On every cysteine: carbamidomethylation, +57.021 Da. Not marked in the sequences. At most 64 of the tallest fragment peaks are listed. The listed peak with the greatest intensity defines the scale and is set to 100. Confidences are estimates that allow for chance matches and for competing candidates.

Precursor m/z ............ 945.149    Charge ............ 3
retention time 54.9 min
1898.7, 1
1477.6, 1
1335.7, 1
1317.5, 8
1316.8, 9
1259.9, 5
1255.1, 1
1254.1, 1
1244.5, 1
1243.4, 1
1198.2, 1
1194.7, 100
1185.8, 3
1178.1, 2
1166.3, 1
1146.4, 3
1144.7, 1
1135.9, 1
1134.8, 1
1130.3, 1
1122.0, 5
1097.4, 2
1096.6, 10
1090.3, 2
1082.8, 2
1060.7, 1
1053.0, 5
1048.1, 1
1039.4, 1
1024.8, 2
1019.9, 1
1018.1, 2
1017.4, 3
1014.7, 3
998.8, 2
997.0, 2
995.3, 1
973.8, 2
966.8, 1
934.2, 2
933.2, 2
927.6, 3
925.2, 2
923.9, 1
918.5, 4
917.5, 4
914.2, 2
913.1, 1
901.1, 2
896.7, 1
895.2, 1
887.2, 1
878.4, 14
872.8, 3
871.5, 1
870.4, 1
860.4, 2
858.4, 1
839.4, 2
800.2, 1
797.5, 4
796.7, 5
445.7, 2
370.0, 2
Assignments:
ion	m/z
y22 2+	1194.7
y24 3+	878.4
y20 2+ or b11-H2O	1096.6
y24 2+	1316.8
y19 2+	1053.0
y22 3+	796.7
y18 2+	1017.4
y21 2+	1146.4
y22-H2O 2+	1185.8
y15 2+	860.4
Leading candidate: TVNMPVSASVQDIYDSLIMSHELGVK (60%); alternatively TVNMPVSATVQEVYDSLIMSHDLGVK (30%)
Different peptides fit this precursor.
Neutral mass: 2832.425 Da

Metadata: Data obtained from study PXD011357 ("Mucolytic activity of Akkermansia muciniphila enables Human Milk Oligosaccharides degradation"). The sample was prepared from Akkermansia muciniphila ATCC BAA-835. The study asks whether Akkermansia muciniphila can grow on human milk and degrade human milk oligosaccharides using its mucin-degrading enzymes. Label-free proteomics compared cells grown in basal medium with purified mucin (15 h) against cells grown with 10% human milk (48 h), with 4 biological replicates each and each gel lane cut into three slices. Experimental condition: strain: Muc T (ATCC BAA-835); material: cells; genotype: wild type; medium: basal medium with 0.5% purified mucin; time: 15 h. Digestion of the proteins employed trypsin. The peptide ions were fragmented by CID; the mass spectrometer was LTQ Orbitrap. Expect fragment mass errors of up to 0.5 m/z.